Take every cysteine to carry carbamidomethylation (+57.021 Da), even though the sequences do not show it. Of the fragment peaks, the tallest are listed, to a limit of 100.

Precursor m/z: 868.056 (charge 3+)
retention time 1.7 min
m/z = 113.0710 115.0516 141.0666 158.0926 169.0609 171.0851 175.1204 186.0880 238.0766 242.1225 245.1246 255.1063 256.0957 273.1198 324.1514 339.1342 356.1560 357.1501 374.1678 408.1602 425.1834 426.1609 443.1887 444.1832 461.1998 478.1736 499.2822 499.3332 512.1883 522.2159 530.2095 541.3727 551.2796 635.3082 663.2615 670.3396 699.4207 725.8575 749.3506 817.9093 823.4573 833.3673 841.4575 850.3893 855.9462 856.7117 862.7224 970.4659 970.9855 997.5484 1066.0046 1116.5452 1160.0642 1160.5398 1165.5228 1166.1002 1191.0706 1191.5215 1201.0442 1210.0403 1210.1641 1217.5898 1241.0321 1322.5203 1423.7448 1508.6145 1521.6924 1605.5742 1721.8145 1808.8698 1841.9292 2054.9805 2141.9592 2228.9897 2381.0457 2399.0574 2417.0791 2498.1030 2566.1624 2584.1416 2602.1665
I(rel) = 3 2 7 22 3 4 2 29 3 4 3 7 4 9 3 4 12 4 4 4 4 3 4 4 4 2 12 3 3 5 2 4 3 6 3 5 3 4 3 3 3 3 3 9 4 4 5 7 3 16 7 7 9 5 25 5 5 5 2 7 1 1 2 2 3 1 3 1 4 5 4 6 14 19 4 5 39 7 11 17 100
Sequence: NASTSSDMSSLASQGT[Phospho]PSNSAPLRR 0.80; else NASTSSDMSSLAS[Phospho]QGTPSNSAPLRR 0.20
Localization is not certain.
Peak labels (best match):
* 158.0926 = a2
* 169.0609 = b2-NH3
* 175.1204 = y1
* 186.0880 = b2
* 245.1246 = a3
* 255.1063 = b3-H2O
* 256.0957 = b3-NH3
* 273.1198 = b3
* 356.1560 = b4-H2O
* 374.1678 = b4
* 443.1887 = b5-H2O
* 461.1998 = b5
* 499.2822 = y9^2
* 663.2615 = b7
* 699.4207 = y6
* 725.8575 = y13^2
* 817.9093 = y15^2
* 855.9462 = y17-H3PO4^2
* 970.4659 = y18^2
* 997.5484 = y9
* 1066.0046 = y21-H3PO4^2
* 1116.5452 = y22-H3PO4^2
* 1160.0642 = y23-H3PO4^2
* 1160.5398 = y10-H2O
* 1165.5228 = y22^2
* 1217.5898 = y11-H2O
* 1423.7448 = y14-H3PO4
* 1521.6924 = y14
* 1721.8145 = y16
* 1808.8698 = y17
* 1841.9292 = y18-H3PO4
* 2141.9592 = y20
* 2228.9897 = y21
* 2399.0574 = y23-H2O
* 2417.0791 = y23
* 2602.1665 = precursor

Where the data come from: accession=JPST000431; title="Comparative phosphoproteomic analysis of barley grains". Conditions of this sample: organism: Hordeum vulgare; material: seed embryo; extract: phosphopeptide enrichment (HAMMOC). Protease: trypsin. Acquisition instrument: TripleTOF 5600.